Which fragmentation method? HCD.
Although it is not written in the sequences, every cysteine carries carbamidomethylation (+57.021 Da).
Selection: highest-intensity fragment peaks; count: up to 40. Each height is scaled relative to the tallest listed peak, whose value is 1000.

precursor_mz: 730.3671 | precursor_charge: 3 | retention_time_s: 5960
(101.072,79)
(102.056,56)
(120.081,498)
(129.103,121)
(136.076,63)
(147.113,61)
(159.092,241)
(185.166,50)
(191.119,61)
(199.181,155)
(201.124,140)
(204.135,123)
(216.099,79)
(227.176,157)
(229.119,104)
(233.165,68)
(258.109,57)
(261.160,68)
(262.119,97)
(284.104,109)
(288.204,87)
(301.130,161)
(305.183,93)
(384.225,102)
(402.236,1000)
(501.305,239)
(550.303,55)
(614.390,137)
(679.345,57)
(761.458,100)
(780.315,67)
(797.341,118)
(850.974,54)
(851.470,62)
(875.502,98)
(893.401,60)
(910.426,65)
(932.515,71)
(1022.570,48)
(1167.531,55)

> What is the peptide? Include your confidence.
{"WNMGPPGGLQEFNFIVPTGK": "confident"}

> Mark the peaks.
147.11 -> y1, 204.14 -> y2, 305.18 -> y3, 402.24 -> y4, 501.31 -> y5, 614.39 -> y6, 761.46 -> y7, 875.50 -> y8, 1022.57 -> y9, 301.13 -> b2, 797.34 -> b8, 910.43 -> b9, 1167.53 -> b11, 129.10 -> y1-18, 384.23 -> y4-18, 284.10 -> b2-17, 780.32 -> b8-17, 893.40 -> b9-17, 233.17 -> FI-28 internal, 258.11 -> QE internal, 261.16 -> FI internal, 262.12 -> FN internal, 550.30 -> PPGGLQ internal, 101.07 -> immonium Q, 102.06 -> immonium E, 120.08 -> immonium F, 159.09 -> immonium W

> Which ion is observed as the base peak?
mz=402.236; ion=y4; description=the last 4 residues (PTGK), charge 1+